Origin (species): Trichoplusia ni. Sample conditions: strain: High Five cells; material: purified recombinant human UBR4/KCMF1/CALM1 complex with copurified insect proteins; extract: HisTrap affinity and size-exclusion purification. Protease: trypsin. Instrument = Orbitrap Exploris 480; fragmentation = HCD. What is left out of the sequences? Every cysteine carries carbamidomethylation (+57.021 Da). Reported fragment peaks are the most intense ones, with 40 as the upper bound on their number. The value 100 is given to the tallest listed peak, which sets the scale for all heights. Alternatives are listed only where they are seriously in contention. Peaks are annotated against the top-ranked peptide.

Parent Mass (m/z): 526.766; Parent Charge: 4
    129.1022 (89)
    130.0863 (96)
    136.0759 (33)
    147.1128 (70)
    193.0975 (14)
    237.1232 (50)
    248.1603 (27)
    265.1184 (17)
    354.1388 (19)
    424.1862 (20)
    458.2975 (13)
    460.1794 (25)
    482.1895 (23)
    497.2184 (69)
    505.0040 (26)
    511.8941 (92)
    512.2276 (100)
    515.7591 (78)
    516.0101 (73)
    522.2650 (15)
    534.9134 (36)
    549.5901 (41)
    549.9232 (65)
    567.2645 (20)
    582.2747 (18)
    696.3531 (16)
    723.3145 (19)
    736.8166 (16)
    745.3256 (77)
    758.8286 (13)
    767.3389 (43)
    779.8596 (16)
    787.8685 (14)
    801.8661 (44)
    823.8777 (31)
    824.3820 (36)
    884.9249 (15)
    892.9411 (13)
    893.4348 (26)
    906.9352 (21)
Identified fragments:
y1 147.1128
y2 248.1603
y4 458.2975
y11(2+) 696.3531
b2 265.1184
b12(2+) 767.3389
b13(2+) 823.8777
y1-18 129.1022
y1-17 130.0863
b12-17(2+) 758.8286
a2 237.1232
precursor-18(4+) 522.2650
Imm-Y 136.0759
b13(2+) 13C 824.3820
Match: TYAYLTPDLWRDIPLTK with a calcium ion in place of two protons (+37.947 Da) (unlocalised), 40%
Neutral mass: 2103.035 Da